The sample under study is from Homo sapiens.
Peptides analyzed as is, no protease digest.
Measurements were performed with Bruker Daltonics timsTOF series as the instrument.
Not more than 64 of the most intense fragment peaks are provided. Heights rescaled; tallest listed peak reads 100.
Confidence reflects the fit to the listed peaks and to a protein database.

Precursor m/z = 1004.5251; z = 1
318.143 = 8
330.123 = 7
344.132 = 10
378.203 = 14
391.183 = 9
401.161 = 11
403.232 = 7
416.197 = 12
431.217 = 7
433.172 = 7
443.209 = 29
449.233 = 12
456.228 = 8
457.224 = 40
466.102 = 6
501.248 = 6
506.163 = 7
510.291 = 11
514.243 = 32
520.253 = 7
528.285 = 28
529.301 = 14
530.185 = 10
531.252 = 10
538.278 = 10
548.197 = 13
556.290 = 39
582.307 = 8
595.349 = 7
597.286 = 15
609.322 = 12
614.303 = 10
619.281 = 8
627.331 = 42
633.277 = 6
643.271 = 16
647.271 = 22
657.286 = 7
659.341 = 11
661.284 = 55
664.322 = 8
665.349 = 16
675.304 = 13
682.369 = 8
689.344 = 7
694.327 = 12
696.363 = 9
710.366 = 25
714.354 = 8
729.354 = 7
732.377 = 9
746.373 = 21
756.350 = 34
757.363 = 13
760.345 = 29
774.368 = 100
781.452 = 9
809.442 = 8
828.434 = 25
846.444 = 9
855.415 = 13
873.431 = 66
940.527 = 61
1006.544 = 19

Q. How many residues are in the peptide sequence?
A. Peptide length = 9 residues.

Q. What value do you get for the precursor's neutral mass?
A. Neutral mass = 1 × (m/z − 1.00728) = 1003.518 Da.

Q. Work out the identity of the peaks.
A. b_7 774.368; b_8 873.431; p-CH4SO 940.527; b_6 627.331; b_4 457.224; b_5 556.290; b_7-H2O 756.350; int LDDV 443.209; y_7-H2O 760.345; b_7-CH4SO 710.366; a_7 746.373; y_3 378.203; b_8-H2O 855.415; b_7-H2O iso1 757.363; b_6-H2O 609.322; y_4 449.233; int DDVA 401.161; b_5-H2O 538.278; y_7-CH4SO 714.354; b_8-CH4SO 809.442; int VAM[+15.9949] 318.143; int DDV 330.123; int DVAM[+15.9949] 433.172

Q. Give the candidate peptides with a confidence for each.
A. ILDDVAM[+15.9949]VL
Estimated confidence: high
Close rivals: -

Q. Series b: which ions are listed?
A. b4, b5, b6, b7 and b8.